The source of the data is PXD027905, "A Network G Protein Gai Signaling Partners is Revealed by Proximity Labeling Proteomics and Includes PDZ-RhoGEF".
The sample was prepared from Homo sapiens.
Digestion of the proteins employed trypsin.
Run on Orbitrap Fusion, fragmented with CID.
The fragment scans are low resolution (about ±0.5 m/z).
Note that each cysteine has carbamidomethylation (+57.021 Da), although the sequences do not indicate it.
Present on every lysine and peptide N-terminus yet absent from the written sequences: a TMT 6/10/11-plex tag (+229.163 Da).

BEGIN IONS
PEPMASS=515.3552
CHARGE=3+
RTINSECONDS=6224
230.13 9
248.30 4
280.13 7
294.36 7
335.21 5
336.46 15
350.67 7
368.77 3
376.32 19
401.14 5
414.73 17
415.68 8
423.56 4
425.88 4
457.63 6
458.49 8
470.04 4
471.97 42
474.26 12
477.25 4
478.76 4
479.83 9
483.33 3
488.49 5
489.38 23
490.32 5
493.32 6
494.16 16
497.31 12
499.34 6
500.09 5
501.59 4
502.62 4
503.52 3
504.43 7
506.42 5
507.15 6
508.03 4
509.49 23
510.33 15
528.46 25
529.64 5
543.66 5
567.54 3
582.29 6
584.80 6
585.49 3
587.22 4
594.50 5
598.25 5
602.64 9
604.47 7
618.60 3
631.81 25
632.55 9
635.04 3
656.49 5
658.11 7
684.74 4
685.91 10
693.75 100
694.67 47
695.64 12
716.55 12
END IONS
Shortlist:
1. KLQNLLK (0.50)
2. KLQNIIK (0.50)
Identified fragments, taking the likeliest candidate: 376.32 -> y1; 471.97 -> b4(2+); 489.38 -> y2; 490.32 -> y2 iso1; 509.49 -> parent-18(3+); 528.46 -> b5(2+); 602.64 -> y3; 716.55 -> y4